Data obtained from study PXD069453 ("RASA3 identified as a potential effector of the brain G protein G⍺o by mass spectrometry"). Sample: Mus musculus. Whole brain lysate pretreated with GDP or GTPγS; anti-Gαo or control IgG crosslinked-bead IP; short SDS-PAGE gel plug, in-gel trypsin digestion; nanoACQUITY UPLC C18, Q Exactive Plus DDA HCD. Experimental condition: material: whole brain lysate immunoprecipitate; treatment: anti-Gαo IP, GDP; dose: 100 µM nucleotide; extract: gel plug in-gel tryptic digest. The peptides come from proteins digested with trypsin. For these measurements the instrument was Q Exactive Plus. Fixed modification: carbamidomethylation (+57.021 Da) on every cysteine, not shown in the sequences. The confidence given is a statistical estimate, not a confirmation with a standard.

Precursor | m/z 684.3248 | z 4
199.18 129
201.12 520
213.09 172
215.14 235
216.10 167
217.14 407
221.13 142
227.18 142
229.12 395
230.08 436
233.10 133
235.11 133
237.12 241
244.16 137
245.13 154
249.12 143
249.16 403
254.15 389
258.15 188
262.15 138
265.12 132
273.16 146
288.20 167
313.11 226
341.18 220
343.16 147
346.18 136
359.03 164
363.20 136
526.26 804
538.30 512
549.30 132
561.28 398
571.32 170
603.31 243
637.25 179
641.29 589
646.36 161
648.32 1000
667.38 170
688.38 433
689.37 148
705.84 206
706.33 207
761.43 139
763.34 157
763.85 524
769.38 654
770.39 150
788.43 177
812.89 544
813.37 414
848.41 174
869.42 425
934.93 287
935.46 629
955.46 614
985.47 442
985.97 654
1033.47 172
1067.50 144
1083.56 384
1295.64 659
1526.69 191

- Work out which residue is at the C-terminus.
  Arginine, R.

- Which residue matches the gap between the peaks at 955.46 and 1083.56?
  Measured gap 128.10 versus residue mass 128.09: a match to lysine (K).

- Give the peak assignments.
  648.32 y10++, 526.26 y4, 1295.64 y10, 769.38 y6, 985.97 y16++ isotope, 955.46 y7, 641.29 y5, 812.89 y13++, 201.12 int. SI, 985.47 y16++, 230.08 int. DN, 869.42 y14++, 229.12 int. ID, 254.15 b3-H2O, 1083.56 y8, 237.12 int. TY-CO, 341.18 int. PDK, 705.84 y11++, 213.09 int. DP, 216.10 int. NT, 763.34 y12++, 262.15 y2, 244.16 a3, 346.18 int. TML, 233.10 int. TM, 265.12 int. TY

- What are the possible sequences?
  ASIDNTYTMLVDDPDKWKDYTSR (secure, 99%)

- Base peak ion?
  The peak at m/z 648.32 is assigned to y10++, which represents the last 10 residues (PDKWKDYTSR), charge 2+.

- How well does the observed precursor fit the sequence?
  The theoretical value, m/z 684.3221, yields a relative error of +4.0 ppm.